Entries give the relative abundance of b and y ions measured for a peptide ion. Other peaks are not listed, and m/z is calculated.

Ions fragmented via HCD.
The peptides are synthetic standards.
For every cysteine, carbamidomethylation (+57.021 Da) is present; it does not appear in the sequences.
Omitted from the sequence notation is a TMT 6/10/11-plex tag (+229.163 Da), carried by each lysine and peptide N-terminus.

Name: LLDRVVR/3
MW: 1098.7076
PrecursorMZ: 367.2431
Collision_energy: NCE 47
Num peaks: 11
175.119 100 y1
187.132 2 y3++
265.182 14 y4++
274.187 34 y2
322.696 3 y5++
343.254 61 b1
364.237 8 b4++
373.256 27 y3
379.238 5 y6++
456.338 9 b2
571.365 16 b3

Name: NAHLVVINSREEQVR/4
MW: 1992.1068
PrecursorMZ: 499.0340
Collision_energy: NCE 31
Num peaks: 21
175.119 10 y1
274.187 1 y2
276.658 76 b3++
333.200 41 b4++
344.213 6 b1
382.734 15 b5++
402.246 3 y3
415.250 44 b2
432.269 6 b6++
452.236 2 y7++
488.282 1 b11+++
509.257 8 y8++
526.962 2 y13+++
531.289 4 y4
552.309 58 b3
565.799 26 y9++
615.333 81 y10++
660.331 4 y5
664.868 100 y11++
721.410 40 y12++
764.462 1 b5

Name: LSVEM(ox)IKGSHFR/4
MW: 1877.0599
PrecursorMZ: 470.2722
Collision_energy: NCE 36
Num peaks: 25
175.119 25 y1
230.127 9 y3++
273.643 4 y4++
302.154 4 y5++
320.857 3 y6+++
322.187 13 y2
343.254 25 b1
358.552 2 y7+++
407.564 1 y8+++
430.286 100 b2
450.578 1 y9+++
459.246 15 y3
480.782 100 y6++
529.355 75 b3
537.325 59 y7++
546.278 8 y4
603.300 52 y5
610.842 17 y8++
638.391 2 b7++
658.397 75 b4
675.364 5 y9++
710.418 1 b9++
768.414 1 y11++
805.433 20 b5
918.517 3 b6